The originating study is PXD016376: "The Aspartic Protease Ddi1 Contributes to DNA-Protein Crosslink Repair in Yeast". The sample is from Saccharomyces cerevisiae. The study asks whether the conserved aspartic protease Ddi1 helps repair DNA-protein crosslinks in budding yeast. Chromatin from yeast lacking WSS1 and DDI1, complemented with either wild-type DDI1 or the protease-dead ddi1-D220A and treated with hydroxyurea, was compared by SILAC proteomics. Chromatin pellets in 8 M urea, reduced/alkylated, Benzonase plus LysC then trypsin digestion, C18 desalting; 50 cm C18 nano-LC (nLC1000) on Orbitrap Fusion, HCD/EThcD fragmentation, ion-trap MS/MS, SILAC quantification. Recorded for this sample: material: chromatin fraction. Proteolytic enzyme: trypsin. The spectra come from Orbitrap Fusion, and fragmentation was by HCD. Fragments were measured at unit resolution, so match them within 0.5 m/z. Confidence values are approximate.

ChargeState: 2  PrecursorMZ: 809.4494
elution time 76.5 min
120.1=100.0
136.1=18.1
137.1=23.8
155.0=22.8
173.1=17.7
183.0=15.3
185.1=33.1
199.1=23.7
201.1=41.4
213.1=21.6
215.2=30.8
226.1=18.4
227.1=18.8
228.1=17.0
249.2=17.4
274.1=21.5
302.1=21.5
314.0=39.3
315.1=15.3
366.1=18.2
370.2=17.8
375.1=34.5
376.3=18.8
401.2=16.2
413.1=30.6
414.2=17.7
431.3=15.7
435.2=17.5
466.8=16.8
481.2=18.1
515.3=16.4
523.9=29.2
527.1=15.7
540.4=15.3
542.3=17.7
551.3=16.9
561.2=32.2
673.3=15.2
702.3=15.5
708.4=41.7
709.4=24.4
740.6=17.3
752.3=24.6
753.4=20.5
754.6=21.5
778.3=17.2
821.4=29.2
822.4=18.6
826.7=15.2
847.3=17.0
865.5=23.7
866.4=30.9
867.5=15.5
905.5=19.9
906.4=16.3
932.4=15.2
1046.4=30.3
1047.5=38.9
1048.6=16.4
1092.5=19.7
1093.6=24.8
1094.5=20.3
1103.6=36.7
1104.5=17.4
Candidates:
* AEIVLNILTTMFSR(+10.01): 99%
PTMs: a heavy SILAC label on R14
Chemical formula: C66[13C]6H122N14[15N]4O21S
Calculated mass: 1616.8835 Da
Explained intensity: 27%
Cleavages seen: 7 of 13
Protein match: Phenylalanine--tRNA ligase beta subunit (FRS1, P15624)
Residues: 252-265
Taxon: Saccharomyces cerevisiae
Observed mass: 1616.884 Da
Order not fixed by the main ion series: A1-E2, N6-I7, T9-S13
Explained peaks: 185.1 y1, 752.3 y6, 865.5 y7, 1092.5 y9, 201.1 b2, 314.0 b3, 413.1 b4, 866.4 b8, 401.2 y3-H2O, 183.0 b2-H2O, 173.1 a2, 120.1 imm. F, 867.5 b8 13C